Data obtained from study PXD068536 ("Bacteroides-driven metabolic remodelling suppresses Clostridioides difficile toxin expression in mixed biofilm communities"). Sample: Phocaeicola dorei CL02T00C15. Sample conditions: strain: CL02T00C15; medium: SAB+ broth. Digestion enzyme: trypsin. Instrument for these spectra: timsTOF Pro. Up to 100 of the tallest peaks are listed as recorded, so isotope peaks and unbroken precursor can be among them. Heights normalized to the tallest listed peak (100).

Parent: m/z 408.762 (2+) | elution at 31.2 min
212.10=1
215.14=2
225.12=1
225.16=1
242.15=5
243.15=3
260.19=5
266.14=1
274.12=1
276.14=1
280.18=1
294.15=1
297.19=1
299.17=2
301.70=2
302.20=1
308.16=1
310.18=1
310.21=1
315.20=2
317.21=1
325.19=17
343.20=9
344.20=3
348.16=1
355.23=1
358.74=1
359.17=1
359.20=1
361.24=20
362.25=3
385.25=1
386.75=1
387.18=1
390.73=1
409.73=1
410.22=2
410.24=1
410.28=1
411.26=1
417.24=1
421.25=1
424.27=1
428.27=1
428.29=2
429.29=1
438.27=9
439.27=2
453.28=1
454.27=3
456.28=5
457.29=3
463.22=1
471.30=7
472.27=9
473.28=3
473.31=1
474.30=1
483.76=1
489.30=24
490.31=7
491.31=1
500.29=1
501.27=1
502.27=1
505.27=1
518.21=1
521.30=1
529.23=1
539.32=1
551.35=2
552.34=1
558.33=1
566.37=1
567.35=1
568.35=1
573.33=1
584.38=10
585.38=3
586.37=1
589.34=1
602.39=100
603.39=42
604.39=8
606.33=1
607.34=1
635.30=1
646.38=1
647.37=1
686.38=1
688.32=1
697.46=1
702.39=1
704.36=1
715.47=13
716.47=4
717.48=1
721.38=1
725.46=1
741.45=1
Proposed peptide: TIIQTIK (confidence 0.99)
PTMs: none
Formula: C37H69N9O11
Share of listed intensity explained: 79%
Cleavages seen: 5 of 6
Order taken from the database: I6-K7
Peak identities:
ion	m/z
b2	215.14
y2	260.19
y5++	301.70
y5++ isotope	302.20
b3-H2O	310.21
internal IQT-H2O	325.19
internal IQT	343.20
y3	361.24
y3 isotope	362.25
a4	428.29
a4 isotope	429.29
b4-H2O	438.27
b4	456.28
b4 isotope	457.29
y4-H2O	471.30
y4-NH3	472.27
y4	489.30
y4 isotope	490.31
y4 2nd isotope	491.31
b5-H2O	539.32
y5-H2O	584.38
y5-H2O isotope	585.38
y5	602.39
y5 isotope	603.39
y5 2nd isotope	604.39
y6-H2O	697.46
y6	715.47
y6 isotope	716.47
y6 2nd isotope	717.48